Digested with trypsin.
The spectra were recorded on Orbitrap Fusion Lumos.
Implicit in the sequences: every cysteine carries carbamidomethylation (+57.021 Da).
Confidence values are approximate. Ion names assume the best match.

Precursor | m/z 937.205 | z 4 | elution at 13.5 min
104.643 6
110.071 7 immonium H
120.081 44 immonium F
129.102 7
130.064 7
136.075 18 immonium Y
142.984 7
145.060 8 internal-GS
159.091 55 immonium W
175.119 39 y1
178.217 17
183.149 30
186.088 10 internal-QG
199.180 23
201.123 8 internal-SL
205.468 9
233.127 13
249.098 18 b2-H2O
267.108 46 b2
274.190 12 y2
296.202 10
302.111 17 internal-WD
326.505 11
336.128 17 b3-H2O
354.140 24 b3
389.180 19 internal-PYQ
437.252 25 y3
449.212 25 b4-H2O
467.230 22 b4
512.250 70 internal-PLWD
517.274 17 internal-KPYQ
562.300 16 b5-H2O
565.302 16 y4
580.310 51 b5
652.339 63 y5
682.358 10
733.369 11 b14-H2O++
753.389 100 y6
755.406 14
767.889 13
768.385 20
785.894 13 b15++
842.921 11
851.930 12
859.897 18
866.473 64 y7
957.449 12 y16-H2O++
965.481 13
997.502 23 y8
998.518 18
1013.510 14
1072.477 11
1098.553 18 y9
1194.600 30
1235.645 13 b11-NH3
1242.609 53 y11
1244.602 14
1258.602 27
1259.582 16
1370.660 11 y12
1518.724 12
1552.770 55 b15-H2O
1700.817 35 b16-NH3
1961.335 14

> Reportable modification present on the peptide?
Yes. To report: oxidation on M16.

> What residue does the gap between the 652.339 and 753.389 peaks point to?
The residue matching the gap of 101.050 is threonine (T), residue mass 101.048.

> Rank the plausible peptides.
* EHSLIKPYQGVGSSSM[Oxidation]PLWDFQGSTMLTSQYVR: strong, 90%
* EHSLIKPYQGVGSSSMPLWDFQGSTM[Oxidation]LTSQYVR: very weak, 5%
The fragments leave the site open.